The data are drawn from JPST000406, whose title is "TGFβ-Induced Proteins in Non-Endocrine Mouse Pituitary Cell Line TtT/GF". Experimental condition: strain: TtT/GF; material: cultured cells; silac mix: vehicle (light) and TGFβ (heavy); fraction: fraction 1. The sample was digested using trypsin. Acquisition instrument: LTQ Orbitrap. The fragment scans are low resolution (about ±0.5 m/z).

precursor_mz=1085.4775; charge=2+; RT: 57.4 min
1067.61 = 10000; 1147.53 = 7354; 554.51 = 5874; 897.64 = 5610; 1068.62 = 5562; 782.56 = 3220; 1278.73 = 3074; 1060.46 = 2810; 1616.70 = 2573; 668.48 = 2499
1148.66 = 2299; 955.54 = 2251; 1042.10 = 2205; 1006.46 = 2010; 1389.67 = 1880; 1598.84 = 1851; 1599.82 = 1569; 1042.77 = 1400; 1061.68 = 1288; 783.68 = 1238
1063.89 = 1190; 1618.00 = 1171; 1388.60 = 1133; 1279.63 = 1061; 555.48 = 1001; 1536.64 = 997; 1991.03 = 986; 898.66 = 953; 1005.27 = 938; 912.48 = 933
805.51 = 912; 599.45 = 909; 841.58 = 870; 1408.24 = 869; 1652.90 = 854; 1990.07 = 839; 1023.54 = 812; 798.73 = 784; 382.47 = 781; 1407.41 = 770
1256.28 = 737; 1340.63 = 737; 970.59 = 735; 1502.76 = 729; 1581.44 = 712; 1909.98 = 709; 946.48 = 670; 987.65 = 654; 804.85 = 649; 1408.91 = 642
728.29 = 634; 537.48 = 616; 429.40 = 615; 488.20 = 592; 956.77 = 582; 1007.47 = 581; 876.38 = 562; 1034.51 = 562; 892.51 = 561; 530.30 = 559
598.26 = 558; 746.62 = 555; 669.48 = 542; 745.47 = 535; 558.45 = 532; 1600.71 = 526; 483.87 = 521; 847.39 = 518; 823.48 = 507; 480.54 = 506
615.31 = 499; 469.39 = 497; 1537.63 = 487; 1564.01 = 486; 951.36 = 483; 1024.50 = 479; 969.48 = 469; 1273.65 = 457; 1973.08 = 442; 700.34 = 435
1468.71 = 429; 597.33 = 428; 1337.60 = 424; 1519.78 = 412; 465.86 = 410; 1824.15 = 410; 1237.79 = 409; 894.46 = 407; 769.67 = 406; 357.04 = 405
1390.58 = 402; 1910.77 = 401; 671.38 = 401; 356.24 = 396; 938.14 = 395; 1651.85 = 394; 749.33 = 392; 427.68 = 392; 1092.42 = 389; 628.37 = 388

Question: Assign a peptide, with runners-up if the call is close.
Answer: FLGSNDEEMSYDNNPYIR(+6) (secure, 99%)

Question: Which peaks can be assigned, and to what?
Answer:
- y4-NH3, 537.48
- y4, 554.51
- y4 isotope, 555.48
- y5, 668.48
- y5 isotope, 669.48
- b7-H2O, 745.47
- y6, 782.56
- y6 isotope, 783.68
- b8, 892.51
- y7, 897.64
- y7 isotope, 898.66
- y16++, 955.54
- b9-NH3, 1006.46
- b9-NH3 isotope, 1007.47
- b9, 1023.54
- b9 isotope, 1024.50
- y8, 1060.46
- b10-H2O, 1092.42
- y9, 1147.53
- y9 isotope, 1148.66
- b11, 1273.65
- y10, 1278.73
- y10 isotope, 1279.63
- b12, 1388.60
- y11-H2O, 1389.67
- y11-H2O isotope, 1390.58
- b13, 1502.76
- y12-NH3, 1519.78
- y12, 1536.64
- y12 isotope, 1537.63
- b14-H2O, 1598.84
- b14-H2O isotope, 1599.82
- b14, 1616.70
- y13, 1651.85
- y16, 1909.98
- b17, 1990.07
- b17 isotope, 1991.03

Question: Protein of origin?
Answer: Collagen alpha-1(V) chain (Col5a1, O88207), residues 1766 to 1783.

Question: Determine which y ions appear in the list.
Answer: y4, y5, y6, y7, y8, y9, y10, y12, y13 and y16.

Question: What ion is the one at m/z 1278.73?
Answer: That peak, m/z 1278.73, is y10: the last 10 residues (MSYDNNPYIR), charge 1+.